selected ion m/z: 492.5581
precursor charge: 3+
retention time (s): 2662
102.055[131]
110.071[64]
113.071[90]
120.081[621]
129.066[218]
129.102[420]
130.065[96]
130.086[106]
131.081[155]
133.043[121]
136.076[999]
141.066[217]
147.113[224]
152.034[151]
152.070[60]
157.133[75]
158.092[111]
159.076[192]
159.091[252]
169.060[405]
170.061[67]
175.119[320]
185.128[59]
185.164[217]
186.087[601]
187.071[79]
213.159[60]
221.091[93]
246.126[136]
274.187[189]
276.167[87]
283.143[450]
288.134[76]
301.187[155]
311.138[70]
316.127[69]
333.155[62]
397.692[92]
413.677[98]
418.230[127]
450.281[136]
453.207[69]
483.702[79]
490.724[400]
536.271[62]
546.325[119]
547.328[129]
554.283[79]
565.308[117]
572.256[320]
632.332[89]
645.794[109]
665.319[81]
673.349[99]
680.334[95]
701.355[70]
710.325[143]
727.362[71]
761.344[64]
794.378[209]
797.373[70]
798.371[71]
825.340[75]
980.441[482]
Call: GQFYGENDDFKR (prob. 99%)
PTMs: none
Theoretical neutral mass: 1474.6477 Da
Error: +3.2 ppm
Explained intensity: 56%
Bond coverage: 8 of 11
Neutral mass: 1474.652 Da
Order not shown by the fragments: G1-Q2, G5-E6, F10-K11
Fragment matches: 136.076 -> Imm-Y | 120.081 -> Imm-F | 186.087 -> b2 | 980.441 -> y8 | 283.143 -> int. FY-CO | 169.060 -> b2-NH3 | 490.724 -> y8^2 | 175.119 -> y1 | 572.256 -> y9^2 | 794.378 -> y6 | 159.076 -> int. GE-CO | 450.281 -> y3 | 102.055 -> Imm-E | 565.308 -> y4 | 158.092 -> a2 | 645.794 -> y10^2 | 680.334 -> y5 | 221.091 -> int. YG | 397.692 -> y6^2 | 187.071 -> int. GE | 311.138 -> int. FY | 453.207 -> y7-H2O^2 | 316.127 -> b3-NH3 | 333.155 -> b3

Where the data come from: The sample is from Marchantia polymorpha. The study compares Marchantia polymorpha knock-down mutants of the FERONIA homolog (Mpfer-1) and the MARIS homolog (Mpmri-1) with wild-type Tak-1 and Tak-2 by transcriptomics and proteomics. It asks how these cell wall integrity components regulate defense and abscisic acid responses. Conditions of this sample: run type: fraction series; material: thallus with rhizoids; pooled conditions: Tak-1, Tak-2, Mpfer-1, Mpmri-1; extract: strong cation exchange fractionation; fraction: SCX fraction 8. The digesting enzyme was trypsin. Instrument and fragmentation method: Q Exactive Plus, HCD.